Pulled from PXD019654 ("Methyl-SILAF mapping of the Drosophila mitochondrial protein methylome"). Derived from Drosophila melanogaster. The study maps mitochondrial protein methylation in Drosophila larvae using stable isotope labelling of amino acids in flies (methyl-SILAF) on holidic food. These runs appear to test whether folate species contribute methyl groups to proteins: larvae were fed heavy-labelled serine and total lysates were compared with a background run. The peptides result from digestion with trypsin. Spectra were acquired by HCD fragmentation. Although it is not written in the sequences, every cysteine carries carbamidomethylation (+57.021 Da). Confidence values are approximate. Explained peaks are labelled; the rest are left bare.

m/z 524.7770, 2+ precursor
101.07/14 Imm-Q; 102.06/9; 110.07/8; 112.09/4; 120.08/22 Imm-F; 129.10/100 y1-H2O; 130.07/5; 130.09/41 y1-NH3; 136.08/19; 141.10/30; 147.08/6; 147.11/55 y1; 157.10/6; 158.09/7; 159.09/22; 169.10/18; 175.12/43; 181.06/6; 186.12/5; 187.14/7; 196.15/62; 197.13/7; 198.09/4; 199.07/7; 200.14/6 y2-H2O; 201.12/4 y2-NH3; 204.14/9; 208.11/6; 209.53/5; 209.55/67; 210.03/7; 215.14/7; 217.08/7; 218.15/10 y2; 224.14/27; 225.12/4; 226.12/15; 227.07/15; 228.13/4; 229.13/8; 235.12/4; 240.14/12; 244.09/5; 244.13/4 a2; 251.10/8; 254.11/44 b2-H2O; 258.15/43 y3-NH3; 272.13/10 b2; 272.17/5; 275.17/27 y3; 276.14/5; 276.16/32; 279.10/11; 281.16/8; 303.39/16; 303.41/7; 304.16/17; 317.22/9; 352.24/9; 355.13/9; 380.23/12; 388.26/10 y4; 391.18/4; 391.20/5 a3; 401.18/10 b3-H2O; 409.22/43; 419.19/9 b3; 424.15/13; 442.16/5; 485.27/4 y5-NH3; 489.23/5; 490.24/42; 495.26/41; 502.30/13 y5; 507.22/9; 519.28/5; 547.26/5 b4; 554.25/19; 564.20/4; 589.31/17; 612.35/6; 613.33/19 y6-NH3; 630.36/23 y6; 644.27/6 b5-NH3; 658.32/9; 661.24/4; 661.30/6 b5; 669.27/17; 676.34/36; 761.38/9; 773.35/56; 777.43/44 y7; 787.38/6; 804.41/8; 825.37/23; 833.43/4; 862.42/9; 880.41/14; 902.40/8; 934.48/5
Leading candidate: (fo)-DKFQNIGAK (good, 90%)
Modified residues: formylation on the N-terminus
Calculated mass: 1047.5349 Da
Bond coverage: 7 of 8
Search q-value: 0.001
Residues the ladder does not order: D1-K2